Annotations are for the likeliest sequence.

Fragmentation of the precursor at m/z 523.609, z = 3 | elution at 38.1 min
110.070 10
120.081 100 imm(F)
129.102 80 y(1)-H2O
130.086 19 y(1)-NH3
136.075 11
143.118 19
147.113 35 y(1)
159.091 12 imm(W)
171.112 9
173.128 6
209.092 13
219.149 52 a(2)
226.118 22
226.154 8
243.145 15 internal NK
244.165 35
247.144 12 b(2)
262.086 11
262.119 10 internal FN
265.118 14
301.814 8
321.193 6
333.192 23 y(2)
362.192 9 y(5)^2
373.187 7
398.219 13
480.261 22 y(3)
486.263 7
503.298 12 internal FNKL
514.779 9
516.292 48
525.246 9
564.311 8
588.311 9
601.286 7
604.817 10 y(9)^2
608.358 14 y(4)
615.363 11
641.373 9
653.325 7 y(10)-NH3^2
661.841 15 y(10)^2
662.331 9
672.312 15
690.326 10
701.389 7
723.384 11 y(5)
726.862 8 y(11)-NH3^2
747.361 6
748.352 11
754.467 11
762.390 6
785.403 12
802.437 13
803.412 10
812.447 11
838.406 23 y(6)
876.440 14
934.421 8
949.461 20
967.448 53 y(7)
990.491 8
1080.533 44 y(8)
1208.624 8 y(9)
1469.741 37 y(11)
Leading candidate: VFNKLEDDKFWK (0.99)
PTMs: none; Theoretical neutral mass: 1567.8035 Da; Matched intensity: 57%; Cleavages seen: 11 of 11; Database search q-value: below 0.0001; Organism: Sordaria macrospora; Precursor neutral mass: 1567.805 Da; Residues whose order the peaks leave open: none

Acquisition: Sample from Sordaria macrospora. Sample conditions: strain: R19027 (wild type); genotype: wild type; genome: PRJNA391581; material: mycelium; time: 7 days; medium: BMM liquid medium; method: trypsin digestion, pH 8. For digestion, trypsin was used.